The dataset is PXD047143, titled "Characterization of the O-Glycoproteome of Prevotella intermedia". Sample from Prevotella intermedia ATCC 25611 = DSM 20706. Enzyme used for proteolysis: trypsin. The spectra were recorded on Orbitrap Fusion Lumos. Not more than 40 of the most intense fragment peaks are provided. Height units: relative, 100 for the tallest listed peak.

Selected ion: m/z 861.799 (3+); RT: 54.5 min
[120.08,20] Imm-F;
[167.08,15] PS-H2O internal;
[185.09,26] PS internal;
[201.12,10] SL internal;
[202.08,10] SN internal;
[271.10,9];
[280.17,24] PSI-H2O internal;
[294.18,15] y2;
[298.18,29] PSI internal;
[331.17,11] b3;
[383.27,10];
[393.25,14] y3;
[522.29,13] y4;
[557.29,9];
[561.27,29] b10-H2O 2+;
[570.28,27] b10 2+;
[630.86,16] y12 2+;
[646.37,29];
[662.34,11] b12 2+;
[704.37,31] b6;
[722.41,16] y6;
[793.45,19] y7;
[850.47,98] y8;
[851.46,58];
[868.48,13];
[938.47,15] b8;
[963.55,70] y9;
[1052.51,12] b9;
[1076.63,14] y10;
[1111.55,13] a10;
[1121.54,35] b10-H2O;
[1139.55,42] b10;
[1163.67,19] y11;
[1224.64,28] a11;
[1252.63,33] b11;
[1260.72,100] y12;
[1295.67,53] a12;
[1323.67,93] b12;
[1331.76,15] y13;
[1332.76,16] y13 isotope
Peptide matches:
1) SSRPYLFSNSLAPSIIGASLEVFK 99%
Elemental formula: C119H187N29O35
Calculated monoisotopic mass: 2582.3744 Da
Cleavages seen: 16 of 23
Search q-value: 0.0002
From protein: 2-amino-3-ketobutyrate coenzyme A ligase (kbl, A0A2G9II59)
Protein's organism: Prevotella intermedia
Observed mass: 2582.375 Da
Termini: one end was not made by the enzyme